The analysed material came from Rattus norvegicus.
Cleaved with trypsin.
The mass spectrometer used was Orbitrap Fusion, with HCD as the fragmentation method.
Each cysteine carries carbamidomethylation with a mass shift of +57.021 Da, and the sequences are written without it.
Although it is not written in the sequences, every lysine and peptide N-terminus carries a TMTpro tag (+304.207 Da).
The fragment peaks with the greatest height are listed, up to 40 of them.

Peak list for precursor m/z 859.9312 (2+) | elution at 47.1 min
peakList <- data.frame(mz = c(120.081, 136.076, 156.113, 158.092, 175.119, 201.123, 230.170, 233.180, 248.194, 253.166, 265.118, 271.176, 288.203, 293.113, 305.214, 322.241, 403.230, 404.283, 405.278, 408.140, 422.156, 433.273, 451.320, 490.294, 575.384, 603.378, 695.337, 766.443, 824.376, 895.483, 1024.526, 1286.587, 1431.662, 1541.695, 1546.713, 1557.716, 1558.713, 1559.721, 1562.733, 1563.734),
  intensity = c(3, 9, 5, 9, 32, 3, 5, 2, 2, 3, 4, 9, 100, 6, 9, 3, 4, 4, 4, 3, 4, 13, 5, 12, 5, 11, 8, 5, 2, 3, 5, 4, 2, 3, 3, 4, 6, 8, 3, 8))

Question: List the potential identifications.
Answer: QGIYEEYEDIR
P(correct): 99%
Competing matches: none found

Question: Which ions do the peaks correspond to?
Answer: Y immonium = 136.076, y(1)-NH3 = 158.092, y(1) = 175.119, internal-YE-CO = 265.118, y(2)-NH3 = 271.176, y(2) = 288.203, internal-YE = 293.113, intact tag = 305.214, y(3) = 403.230, a(1) = 405.278, internal-YED = 408.140, internal-YEE = 422.156, b(1) = 433.273, b(2) = 490.294, a(3) = 575.384, b(3) = 603.378, y(5) = 695.337, b(4) = 766.443, y(6) = 824.376, b(5) = 895.483, b(6) = 1024.526, y(10) = 1286.587, b(9) = 1431.662